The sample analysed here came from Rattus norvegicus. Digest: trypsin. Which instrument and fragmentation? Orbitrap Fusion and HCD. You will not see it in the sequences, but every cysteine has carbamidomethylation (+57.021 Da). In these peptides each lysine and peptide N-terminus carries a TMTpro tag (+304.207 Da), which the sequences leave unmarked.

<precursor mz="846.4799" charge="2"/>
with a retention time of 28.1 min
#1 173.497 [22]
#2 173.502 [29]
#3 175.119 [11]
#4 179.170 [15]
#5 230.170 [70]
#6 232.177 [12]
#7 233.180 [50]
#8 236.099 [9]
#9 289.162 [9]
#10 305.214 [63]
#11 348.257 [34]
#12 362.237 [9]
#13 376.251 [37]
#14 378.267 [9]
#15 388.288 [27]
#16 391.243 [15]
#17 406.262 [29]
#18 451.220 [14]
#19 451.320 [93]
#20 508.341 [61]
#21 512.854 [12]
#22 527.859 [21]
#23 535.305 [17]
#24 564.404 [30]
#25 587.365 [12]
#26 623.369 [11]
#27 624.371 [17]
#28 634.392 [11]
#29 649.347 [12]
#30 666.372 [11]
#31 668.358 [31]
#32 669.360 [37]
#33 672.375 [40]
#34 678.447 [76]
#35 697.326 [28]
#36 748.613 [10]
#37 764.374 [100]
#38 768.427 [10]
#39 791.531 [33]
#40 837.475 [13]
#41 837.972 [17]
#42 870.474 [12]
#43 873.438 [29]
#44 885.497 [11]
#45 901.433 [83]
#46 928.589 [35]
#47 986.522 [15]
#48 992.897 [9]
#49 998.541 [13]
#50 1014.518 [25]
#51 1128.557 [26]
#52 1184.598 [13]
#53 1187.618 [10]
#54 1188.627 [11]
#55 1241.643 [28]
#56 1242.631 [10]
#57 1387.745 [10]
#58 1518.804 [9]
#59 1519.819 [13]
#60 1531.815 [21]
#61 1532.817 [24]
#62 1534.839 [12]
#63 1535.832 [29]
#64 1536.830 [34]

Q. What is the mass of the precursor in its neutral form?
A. First m/z − 1.00728, then × 2: 1690.945 Da.

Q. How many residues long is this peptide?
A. Residues: 9.

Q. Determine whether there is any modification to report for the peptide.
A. None to report.

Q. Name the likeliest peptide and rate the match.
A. {"TENDHINLK": "99%"}

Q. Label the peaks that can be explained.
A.
ion	m/z
y1	451.320
y2	564.404
y3	678.447
y4	791.531
y5	928.589
b1	406.262
b2	535.305
b3	649.347
b4	764.374
b5	901.433
b5++	451.220
b6	1014.518
b7	1128.557
b8	1241.643
a1	378.267
a5	873.438
a6	986.522
precursor-H2O++	837.475
precursor-NH3++	837.972
cleaved tag	305.214

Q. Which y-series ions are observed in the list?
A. y1, y2, y3, y4 and y5.

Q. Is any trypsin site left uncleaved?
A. None present.